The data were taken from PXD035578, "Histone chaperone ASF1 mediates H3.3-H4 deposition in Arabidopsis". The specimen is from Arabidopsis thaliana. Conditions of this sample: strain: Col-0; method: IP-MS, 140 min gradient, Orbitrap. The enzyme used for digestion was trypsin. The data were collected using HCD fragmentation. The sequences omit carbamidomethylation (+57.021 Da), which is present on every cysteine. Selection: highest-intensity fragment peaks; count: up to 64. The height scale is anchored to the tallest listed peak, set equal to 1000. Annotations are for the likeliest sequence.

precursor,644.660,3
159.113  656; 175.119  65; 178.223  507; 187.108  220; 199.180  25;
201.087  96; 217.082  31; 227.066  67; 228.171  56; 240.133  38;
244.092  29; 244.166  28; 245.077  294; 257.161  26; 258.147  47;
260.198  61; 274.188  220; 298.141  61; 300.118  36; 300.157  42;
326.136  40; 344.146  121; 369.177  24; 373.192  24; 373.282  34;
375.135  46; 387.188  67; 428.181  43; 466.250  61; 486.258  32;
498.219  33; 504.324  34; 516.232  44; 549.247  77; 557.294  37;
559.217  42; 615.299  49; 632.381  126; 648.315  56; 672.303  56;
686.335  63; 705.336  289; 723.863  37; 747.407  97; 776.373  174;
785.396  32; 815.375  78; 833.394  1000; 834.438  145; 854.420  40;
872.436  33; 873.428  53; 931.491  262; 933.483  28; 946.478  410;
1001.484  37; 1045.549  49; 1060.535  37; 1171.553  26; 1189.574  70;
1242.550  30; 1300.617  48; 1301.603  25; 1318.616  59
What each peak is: 260.198 y2 | 373.282 y3 | 504.324 y4 | 632.381 y6 | 747.407 y7 | 834.438 y8 | 931.491 y9 | 466.250 y9++ | 1060.535 y10 | 1189.574 y11 | 1318.616 y12 | 723.863 y13++ | 873.428 y16++ | 187.108 b2 | 258.147 b3 | 387.188 b4 | 486.258 b5 | 872.436 b8 | 1001.484 b9 | 1171.553 y11-H2O | 1300.617 y12-H2O | 1301.603 y12-NH3 | 240.133 b3-H2O | 369.177 b4-H2O | 854.420 b8-H2O | 159.113 a2 | 244.092 internal DGA | 300.118 internal PSD | 300.157 internal VAE | 373.192 internal GAML | 375.135 internal DGAM | 428.181 internal PSDGA | 516.232 internal KEEE | 559.217 internal PSDGAM
Leading candidate: SVAEVKEEEPSDGAMLIK (0.99)
Modified residues: none
Calculated mass: 1930.9558 Da
Share of listed intensity explained: 39%
Neutral mass: 1930.958 Da